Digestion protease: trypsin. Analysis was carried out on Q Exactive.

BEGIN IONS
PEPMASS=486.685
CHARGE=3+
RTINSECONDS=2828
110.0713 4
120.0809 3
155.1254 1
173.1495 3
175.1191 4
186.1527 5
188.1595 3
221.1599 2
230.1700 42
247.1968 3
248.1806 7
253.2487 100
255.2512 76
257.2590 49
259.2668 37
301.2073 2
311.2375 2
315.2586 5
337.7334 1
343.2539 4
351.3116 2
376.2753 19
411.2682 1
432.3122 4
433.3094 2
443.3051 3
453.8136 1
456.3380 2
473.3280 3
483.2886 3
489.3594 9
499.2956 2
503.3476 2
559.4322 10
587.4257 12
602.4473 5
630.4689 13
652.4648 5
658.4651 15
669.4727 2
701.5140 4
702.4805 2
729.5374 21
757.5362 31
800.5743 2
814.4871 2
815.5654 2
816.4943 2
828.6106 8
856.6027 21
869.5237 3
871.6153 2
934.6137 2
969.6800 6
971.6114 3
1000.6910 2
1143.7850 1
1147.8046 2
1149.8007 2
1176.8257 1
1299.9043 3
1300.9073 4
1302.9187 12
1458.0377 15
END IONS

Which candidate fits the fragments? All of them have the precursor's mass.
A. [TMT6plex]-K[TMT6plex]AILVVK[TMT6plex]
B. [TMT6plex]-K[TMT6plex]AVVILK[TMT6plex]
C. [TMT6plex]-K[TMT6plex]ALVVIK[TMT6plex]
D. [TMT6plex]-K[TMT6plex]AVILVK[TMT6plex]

The peptide is [TMT6plex]-K[TMT6plex]AVVILK[TMT6plex] (B). Matching the b and y ions to the spectrum gives 5 for A, 11 for B, 7 for C and 7 for D.

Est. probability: 0.99
Explained peaks: tag ion = 230.1700 | y1 = 376.2753 | y2 = 489.3594 | a1 = 559.4322 | b1 = 587.4257 | y3 = 602.4473 | a2 = 630.4689 | b2 = 658.4651 | y4 = 701.5140 | a3 = 729.5374 | b3 = 757.5362 | y5 = 800.5743 | a4 = 828.6106 | b4 = 856.6027 | y6 = 871.6153 | b5 = 969.6800 | precursor = 1458.0377